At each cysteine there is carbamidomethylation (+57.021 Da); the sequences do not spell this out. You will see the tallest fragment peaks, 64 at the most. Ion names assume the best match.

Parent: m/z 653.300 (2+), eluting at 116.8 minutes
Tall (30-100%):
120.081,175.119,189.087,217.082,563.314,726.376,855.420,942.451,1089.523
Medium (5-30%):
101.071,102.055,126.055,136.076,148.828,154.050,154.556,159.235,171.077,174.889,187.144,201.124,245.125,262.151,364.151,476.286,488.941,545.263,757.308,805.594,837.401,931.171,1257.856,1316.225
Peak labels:
| m/z | ion |
|---|---|
| 175.119 | y1 |
| 262.151 | y2 |
| 476.286 | y4 |
| 563.314 | y5 |
| 726.376 | y6 |
| 855.420 | y7 |
| 942.451 | y8 |
| 1089.523 | y9 |
| 545.263 | y9(2+) |
| 217.082 | b2 |
| 364.151 | b3 |
| 245.125 | y2-NH3 |
| 837.401 | y7-H2O |
| 189.087 | a2 |
| 201.124 | internal IS |
| 102.055 | imm E |
| 120.081 | imm F |
| 136.076 | imm Y |
Suggested sequence: SEFSEYSTISR
How sure: firm
Next best: none
Monoisotopic mass: 1304.5885 Da; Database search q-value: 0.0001; Source protein: Immunoglobulin I-set domain containing protein (Bm2092, A0A4E9FFJ6); Position in protein: 478-488; Species: Brugia malayi; Measured neutral mass: 1304.585 Da; Order not shown by the fragments: S1-E2, T8-I9

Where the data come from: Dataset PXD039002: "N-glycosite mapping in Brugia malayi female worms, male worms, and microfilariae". In terms of species, the sample is from Brugia malayi. Conditions of this sample: material: whole worms; time: adult male; treatment: PNGase F deglycosylation in 18O water; extract: total tryptic peptides (no enrichment). Enzyme: trypsin. Instrument: Q Exactive.